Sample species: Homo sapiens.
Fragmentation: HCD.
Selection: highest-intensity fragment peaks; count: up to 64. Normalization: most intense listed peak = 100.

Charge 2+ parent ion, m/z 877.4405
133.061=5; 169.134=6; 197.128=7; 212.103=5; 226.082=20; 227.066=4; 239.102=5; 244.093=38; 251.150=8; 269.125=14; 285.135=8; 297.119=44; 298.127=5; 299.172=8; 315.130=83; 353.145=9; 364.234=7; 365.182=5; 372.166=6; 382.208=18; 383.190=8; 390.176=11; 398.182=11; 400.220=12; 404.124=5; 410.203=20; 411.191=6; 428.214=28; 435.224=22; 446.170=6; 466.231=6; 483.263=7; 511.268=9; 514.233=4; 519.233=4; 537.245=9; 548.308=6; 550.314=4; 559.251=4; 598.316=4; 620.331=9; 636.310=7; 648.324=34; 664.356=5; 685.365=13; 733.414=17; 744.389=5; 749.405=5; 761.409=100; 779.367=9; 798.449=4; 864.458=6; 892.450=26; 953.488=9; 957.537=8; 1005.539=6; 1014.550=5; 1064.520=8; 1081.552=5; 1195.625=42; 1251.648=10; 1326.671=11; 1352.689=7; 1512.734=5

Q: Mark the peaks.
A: y2 +GY 239.102, y4 +PV 435.224, y5 +L 548.308, y6 +H 685.365, y7 +L 798.449, y10 +PNW 1195.625, y10++ 598.316, y11 +M 1326.671, b2 +EN 244.093, b3 +A 315.130, b4 +L 428.214, b5 +M 559.251, y9-NH3 1081.552, b2-H2O 226.082, b2-NH3 227.066, b3-H2O 297.119, b4-H2O 410.203, b4-NH3 411.191, a4 400.220, int. PV-CO 169.134, int. PV 197.128, int. PN 212.103, int. LH 251.150, int. NAL 299.172, int. LHL 364.234, int. PNW 398.182, int. PNWL 511.268, int. WLHL 550.314, int. PNWLH 648.324, int. PNWLHL 761.409

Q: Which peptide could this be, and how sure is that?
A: ENALMPNWLHLPVGY - 99%